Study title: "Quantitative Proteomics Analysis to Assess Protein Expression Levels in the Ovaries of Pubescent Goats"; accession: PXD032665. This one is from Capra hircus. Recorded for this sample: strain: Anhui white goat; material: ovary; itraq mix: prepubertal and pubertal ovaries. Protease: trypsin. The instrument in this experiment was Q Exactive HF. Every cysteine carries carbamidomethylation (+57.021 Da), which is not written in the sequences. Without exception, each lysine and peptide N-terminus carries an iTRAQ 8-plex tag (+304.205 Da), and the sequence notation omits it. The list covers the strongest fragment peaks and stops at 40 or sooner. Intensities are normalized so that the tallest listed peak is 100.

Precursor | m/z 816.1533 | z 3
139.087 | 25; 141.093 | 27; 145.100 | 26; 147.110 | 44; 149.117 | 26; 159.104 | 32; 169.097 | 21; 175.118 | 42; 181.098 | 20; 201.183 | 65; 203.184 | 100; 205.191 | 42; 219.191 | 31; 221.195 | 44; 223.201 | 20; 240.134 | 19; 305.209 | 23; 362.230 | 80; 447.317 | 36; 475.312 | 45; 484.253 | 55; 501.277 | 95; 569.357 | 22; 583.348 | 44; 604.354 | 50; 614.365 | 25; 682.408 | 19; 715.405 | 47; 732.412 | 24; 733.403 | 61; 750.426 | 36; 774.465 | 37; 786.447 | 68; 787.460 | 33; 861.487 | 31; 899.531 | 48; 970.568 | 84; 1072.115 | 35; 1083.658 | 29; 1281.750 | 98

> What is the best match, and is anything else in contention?
GLEEKPTIALATIPAASR
P(correct): 99%
Other possibilities: n/a

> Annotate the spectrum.
internal-PA	169.097
y1	175.118
internal-PAA	240.134
b1	362.230
a2	447.317
b2	475.312
y5-NH3	484.253
y5	501.277
b5++	583.348
b3	604.354
y6	614.365
b7++	682.408
y7	715.405
b4	733.403
b9++	774.465
y8	786.447
y9	899.531
y10	970.568
y11	1083.658
y13	1281.750

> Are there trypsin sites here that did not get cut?
No, none.

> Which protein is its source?
Forkhead box protein K1 (FOXK1, A0A452FGJ6), residues 547 to 564 (not unique: other genes encoding it, 1).